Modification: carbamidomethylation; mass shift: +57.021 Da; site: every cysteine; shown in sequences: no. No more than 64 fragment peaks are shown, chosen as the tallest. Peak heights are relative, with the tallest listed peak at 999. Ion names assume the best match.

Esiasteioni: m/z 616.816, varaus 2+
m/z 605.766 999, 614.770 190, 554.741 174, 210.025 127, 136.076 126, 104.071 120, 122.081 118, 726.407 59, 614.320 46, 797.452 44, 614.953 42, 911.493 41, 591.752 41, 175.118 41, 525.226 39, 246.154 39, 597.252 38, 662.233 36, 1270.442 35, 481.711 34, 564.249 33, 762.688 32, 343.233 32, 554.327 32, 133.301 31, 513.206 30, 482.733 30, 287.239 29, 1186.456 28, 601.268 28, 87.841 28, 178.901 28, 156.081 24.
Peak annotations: 343.233 (y3); 554.327 (y5); 726.407 (y7); 797.452 (y8); 911.493 (y9); 136.076 (Imm-Y)
Call: GTYNATAPNPVK
Confidence in the match: very likely
Calculated mass: 1231.6197 Da | Explained intensity: 12% | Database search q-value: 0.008 | Protein match: Epimerase family protein slr1223 (slr1223, P73467) | Location: 227-238

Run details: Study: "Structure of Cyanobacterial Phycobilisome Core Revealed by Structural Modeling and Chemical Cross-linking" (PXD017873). The sample under study is from Synechocystis sp. PCC 6803 substr. GT-S. Sample details: treatment: BS3 chemical cross-linking. Digested with trypsin. Acquisition instrument: Q Exactive HF.